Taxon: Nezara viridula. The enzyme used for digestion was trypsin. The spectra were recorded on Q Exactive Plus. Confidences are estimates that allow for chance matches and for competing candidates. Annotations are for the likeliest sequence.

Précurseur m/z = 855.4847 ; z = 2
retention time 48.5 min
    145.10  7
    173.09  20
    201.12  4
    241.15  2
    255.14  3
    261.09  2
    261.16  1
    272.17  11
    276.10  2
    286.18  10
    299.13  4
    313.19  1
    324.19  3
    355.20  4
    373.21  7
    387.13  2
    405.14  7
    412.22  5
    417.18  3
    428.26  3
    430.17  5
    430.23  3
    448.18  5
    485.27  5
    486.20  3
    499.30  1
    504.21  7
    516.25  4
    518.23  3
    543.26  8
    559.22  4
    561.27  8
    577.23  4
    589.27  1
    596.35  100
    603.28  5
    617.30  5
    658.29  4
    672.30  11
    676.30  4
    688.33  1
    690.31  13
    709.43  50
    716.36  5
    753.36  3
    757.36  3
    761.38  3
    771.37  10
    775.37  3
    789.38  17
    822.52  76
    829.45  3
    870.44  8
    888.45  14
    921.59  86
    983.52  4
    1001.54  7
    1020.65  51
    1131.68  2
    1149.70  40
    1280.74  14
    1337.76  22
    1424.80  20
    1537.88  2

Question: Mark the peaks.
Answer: 272.17 y2 +PR; 428.26 y4 +GV; 499.30 y5 +A; 596.35 y6 +P; 709.43 y7 +I; 822.52 y8 +I; 921.59 y9 +V; 1020.65 y10 +V; 1149.70 y11 +E; 1280.74 y12 +M; 1337.76 y13 +G; 1424.80 y14 +S; 1537.88 y15 +L; 173.09 b2 +TA; 286.18 b3 +L; 373.21 b4 +S; 430.23 b5 +G; 561.27 b6 +M; 690.31 b7 +E; 789.38 b8 +V; 888.45 b9 +V; 1001.54 b10 +I; 255.14 y2-NH3; 1131.68 y11-H2O; 355.20 b4-H2O; 412.22 b5-H2O; 543.26 b6-H2O; 672.30 b7-H2O; 771.37 b8-H2O; 870.44 b9-H2O; 983.52 b10-H2O; 145.10 a2; 761.38 a8; 201.12 internal LS; 261.09 internal ME; 276.10 internal SGM; 405.14 internal SGME; 417.18 internal GMEV

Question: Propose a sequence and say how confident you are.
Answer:
#1 TALSGMEVVIIPAGVPR, probability 99%

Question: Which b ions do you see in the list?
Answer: b2, b3, b4, b5, b6, b7, b8, b9 and b10.

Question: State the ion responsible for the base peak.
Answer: The ion observed at m/z 596.35 is y6. It represents the last 6 residues (PAGVPR), charge 1+.

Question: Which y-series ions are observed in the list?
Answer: y2, y4, y5, y6, y7, y8, y9, y10, y11, y12, y13, y14 and y15.

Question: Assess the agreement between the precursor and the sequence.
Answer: Using the theoretical m/z of 855.4846, one obtains an error of +0.2 ppm.